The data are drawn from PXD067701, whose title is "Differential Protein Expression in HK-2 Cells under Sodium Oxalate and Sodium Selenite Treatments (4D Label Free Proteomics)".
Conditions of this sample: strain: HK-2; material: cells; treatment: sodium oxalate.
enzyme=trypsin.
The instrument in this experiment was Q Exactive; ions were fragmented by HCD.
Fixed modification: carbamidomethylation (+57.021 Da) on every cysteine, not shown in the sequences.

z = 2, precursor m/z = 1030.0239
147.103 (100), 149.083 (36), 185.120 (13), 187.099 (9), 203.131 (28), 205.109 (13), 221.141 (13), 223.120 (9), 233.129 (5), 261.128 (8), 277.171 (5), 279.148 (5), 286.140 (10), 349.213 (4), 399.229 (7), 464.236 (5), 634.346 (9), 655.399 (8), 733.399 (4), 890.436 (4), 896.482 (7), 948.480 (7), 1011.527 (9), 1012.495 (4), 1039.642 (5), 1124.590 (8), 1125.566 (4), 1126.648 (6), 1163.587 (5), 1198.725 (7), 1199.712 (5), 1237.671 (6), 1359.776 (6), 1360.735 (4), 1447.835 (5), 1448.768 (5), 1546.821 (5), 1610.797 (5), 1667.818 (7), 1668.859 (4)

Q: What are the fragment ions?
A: 233.129 -> a2; 261.128 -> b2; 349.213 -> y3; 464.236 -> y4; 634.346 -> y6; 733.399 -> y7; 896.482 -> y8; 948.480 -> y17²⁺; 1124.590 -> y10; 1237.671 -> y11

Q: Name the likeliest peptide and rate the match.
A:
1. YPMGPFELLDYVGLDTTK | 99%

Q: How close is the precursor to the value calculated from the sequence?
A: Theory gives m/z 1030.0083; the error is then +15.2 ppm.

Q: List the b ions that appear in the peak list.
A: b2.